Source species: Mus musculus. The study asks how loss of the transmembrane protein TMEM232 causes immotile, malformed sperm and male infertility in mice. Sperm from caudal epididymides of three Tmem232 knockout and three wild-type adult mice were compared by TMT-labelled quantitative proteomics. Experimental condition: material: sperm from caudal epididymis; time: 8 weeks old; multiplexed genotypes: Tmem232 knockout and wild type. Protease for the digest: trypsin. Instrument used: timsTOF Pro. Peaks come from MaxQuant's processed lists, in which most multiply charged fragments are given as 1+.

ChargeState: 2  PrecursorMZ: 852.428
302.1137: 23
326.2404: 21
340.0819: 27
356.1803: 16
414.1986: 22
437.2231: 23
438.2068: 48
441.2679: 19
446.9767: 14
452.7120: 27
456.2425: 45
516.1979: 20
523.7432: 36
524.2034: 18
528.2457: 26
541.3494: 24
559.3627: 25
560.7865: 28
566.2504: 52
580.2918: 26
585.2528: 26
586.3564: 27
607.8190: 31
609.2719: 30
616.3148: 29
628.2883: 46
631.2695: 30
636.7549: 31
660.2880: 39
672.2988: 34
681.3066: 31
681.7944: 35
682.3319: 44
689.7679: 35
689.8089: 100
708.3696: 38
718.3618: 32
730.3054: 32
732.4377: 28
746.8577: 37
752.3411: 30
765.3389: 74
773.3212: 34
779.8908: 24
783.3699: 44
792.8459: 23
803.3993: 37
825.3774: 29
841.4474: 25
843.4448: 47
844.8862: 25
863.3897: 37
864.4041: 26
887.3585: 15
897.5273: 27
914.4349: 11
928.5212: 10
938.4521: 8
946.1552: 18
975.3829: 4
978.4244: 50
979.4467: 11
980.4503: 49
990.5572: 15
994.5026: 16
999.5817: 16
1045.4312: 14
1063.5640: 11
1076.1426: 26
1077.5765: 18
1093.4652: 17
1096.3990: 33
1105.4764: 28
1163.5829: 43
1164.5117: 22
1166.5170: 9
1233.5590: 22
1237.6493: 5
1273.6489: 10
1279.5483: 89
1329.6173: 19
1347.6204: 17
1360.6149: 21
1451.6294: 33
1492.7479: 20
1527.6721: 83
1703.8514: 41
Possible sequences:
- VLIVDWDVHHGQGTQ (0.99)
Molecular formula: C76H114N22O23
Bonds covered: 7 of 14
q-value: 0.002
Species: Mus musculus
Cleavage: one end was not made by the enzyme
What each peak is: {"326.2404": "b3", "607.8190": "b10++", "609.2719": "y6-H2O", "631.2695": "y11-H2O++", "681.3066": "y12-NH3++", "689.8089": "y12++", "841.4474": "b7", "978.4244": "y9", "1077.5765": "b9", "1164.5117": "y10", "1279.5483": "y11", "1360.6149": "y12-H2O", "1703.8514": "prec"}